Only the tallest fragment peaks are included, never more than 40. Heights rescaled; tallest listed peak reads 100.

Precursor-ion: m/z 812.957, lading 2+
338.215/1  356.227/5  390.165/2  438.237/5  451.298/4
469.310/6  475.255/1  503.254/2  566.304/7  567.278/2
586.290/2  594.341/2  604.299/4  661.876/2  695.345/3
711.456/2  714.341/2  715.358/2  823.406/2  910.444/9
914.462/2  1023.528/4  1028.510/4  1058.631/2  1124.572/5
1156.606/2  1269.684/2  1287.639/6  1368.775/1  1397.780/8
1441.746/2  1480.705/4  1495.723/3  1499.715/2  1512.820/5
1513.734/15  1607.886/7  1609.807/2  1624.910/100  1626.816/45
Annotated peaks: {"prec": 1624.910, "y11": 1397.780, "b4": 469.310, "y3": 438.237, "b3": 356.227, "y8": 1028.510, "b4-H2O": 451.298, "y7": 914.462, "y5": 714.341, "b6": 711.456, "y10": 1269.684, "y9": 1156.606, "b9": 1058.631, "b10(2+)": 594.341, "y4": 567.278, "b3-H2O": 338.215}
Peptide matches: {"INKLKNSLFEYQK": 0.99}
Modifications: none
Molecular formula: C75H121N19O21
Calculated monoisotopic mass: 1623.8984 Da
Share of listed intensity explained: 53%
Bonds covered: 8 of 12
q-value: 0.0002
From protein: Fibrinogen alpha chain (FGA, P02671)
Protein's organism: Homo sapiens
Stretches of unproven order: I1-N2, S7-L8, Y11-K13

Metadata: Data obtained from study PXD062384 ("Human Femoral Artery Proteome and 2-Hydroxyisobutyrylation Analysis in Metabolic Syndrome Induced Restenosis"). The sample is from Homo sapiens. Digestion enzyme: trypsin. Spectra from timsTOF Pro. The peak lists were processed by MaxQuant, which moves fragments of known charge to their 1+ m/z.